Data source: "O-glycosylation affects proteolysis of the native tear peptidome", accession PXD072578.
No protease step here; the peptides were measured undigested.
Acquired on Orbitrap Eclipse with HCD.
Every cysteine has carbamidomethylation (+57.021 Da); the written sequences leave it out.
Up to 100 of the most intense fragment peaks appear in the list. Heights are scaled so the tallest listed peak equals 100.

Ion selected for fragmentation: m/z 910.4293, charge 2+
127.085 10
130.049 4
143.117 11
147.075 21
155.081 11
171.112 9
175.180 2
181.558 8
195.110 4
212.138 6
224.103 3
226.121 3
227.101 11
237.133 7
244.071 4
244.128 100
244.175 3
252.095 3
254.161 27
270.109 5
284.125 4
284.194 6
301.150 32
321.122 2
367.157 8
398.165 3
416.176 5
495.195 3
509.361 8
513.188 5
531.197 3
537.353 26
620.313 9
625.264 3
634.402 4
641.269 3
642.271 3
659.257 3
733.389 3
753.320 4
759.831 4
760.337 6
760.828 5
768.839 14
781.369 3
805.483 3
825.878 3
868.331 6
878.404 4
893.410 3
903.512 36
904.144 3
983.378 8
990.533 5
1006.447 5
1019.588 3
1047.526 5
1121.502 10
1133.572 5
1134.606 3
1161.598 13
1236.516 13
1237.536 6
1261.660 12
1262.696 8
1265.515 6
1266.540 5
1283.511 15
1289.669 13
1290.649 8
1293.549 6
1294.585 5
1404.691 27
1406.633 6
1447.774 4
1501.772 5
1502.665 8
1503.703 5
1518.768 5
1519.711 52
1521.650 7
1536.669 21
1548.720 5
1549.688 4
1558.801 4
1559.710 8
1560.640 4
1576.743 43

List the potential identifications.
- GLLPRPPGDSGNQDDGPQ | 0.99

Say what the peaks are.
y1 = 147.075; y2 = 244.128; y3 = 301.150; y4 = 416.176; y5 = 531.197; y6 = 659.257; y13 = 1283.511; y15 = 1536.669; y15++ = 768.839; b2 = 171.112; b3 = 284.194; b5 = 537.353; b6 = 634.402; b9 = 903.512; b10 = 990.533; b12 = 1161.598; b13 = 1289.669; b14 = 1404.691; b15 = 1519.711; b16 = 1576.743; y1-NH3 = 130.049; y2-NH3 = 227.101; y3-NH3 = 284.125; y4-H2O = 398.165; y5-H2O = 513.188; y13-H2O = 1265.515; y15-H2O++ = 759.831; y15-NH3++ = 760.337; b15-NH3 = 1502.665; b16-NH3 = 1559.710; a2 = 143.117; a13 = 1261.660; internal-PG-CO = 127.085; internal-PG = 155.081; internal-PR = 254.161; internal-PGD = 270.109; internal-PRPPGD = 620.313

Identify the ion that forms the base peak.
For m/z 244.128, the assignment is y2: the last 2 residues (PQ), charge 1+.

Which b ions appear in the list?
b2, b3, b5, b6, b9, b10, b12, b13, b14, b15 and b16.